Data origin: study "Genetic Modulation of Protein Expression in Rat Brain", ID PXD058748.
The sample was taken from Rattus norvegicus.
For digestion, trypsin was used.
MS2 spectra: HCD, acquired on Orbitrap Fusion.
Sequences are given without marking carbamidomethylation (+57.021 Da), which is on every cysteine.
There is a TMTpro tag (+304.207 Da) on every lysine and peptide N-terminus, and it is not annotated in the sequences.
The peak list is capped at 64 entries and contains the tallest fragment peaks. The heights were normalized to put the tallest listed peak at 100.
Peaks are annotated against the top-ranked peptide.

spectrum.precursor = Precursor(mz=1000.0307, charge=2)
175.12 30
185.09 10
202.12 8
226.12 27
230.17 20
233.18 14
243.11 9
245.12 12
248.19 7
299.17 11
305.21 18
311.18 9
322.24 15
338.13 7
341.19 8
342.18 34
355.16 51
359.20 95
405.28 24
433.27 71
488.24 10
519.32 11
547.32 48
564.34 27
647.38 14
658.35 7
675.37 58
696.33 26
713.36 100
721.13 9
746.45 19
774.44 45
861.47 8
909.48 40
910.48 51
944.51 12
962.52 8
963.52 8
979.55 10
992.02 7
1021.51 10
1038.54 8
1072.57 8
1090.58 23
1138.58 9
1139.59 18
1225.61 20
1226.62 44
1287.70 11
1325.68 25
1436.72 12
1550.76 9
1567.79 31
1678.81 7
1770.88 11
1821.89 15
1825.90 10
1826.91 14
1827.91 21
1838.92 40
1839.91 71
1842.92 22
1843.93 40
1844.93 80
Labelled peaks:
* 175.12 = y1 +R
* 359.20 = y3 +PS
* 488.24 = y4 +E
* 713.36 = y6 +PQ
* 909.48 = y8 +PV
* 1138.58 = y10 +TQ
* 1225.61 = y11 +S
* 433.27 = b1 +Q
* 547.32 = b2 +N
* 675.37 = b3 +Q
* 774.44 = b4 +V
* 861.47 = b5 +S
* 962.52 = b6 +T
* 1090.58 = b7 +Q
* 245.12 = y2-NH3
* 341.19 = y3-H2O
* 342.18 = y3-NH3
* 696.33 = y6-NH3
* 658.35 = b3-NH3
* 944.51 = b6-H2O
* 1072.57 = b7-H2O
* 405.28 = a1
* 519.32 = a2
* 647.38 = a3
* 746.45 = a4
* 185.09 = internal PS
* 226.12 = internal QP
* 243.11 = internal NQ
* 355.16 = internal PQE
* 305.21 = tag ion
* 963.52 = b6 M+1
Putative IDs:
1. QNQVSTQPVPQEPSR - 99%
PTMs: only the fixed ones; Calculated monoisotopic mass: 1998.0455 Da; Error: +0.7 ppm; Share of listed intensity explained: 55%; Bonds covered: 11 of 14; Stretches of unproven order: P8-V9, P10-Q11, P13-S14